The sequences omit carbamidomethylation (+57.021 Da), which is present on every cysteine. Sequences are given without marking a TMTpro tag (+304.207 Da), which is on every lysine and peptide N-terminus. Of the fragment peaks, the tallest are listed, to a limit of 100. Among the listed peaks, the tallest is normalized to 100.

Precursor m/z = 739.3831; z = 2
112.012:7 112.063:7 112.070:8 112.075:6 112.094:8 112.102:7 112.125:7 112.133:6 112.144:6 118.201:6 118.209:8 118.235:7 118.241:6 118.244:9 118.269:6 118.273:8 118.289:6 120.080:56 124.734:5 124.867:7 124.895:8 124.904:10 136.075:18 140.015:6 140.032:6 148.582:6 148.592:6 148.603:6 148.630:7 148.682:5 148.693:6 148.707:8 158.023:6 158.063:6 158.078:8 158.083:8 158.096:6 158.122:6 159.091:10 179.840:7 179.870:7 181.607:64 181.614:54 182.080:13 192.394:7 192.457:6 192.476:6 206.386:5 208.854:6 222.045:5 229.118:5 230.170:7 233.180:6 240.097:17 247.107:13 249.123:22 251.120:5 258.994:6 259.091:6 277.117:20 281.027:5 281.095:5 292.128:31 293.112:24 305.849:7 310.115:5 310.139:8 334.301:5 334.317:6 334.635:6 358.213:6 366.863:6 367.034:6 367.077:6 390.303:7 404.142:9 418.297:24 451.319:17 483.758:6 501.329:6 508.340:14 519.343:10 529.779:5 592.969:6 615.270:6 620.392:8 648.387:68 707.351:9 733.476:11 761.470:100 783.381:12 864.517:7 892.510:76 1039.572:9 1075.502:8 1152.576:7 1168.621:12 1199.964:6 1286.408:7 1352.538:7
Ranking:
- LTELMFEQY (firm)
Elemental formula: C62[13C]7H105N11[15N]2O20S
Bonds covered: 8 of 8
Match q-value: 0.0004
Taxon: Homo sapiens
Precursor neutral mass: 1476.752 Da
Specificity: one end was not made by the enzyme
Stretches of unproven order: none
Identified fragments:
  182.080 y(1) +Y
  310.139 y(2) +Q
  418.297 b(1) +L
  519.343 b(2) +T
  648.387 b(3) +E
  761.470 b(4) +L
  892.510 b(5) +M
  1039.572 b(6) +F
  1168.621 b(7) +E
  292.128 y(2)-H2O
  293.112 y(2)-NH3
  501.329 b(2)-H2O
  390.303 a(1)
  620.392 a(3)
  733.476 a(4)
  864.517 a(5)
  120.080 Imm-F
  136.075 Imm-Y

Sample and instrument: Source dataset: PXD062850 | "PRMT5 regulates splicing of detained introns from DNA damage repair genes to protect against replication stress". Material from Homo sapiens was analysed. Conditions of this sample: material: Merkel cell carcinoma cells. The digestion used trypsin. Setup: Orbitrap Eclipse, HCD.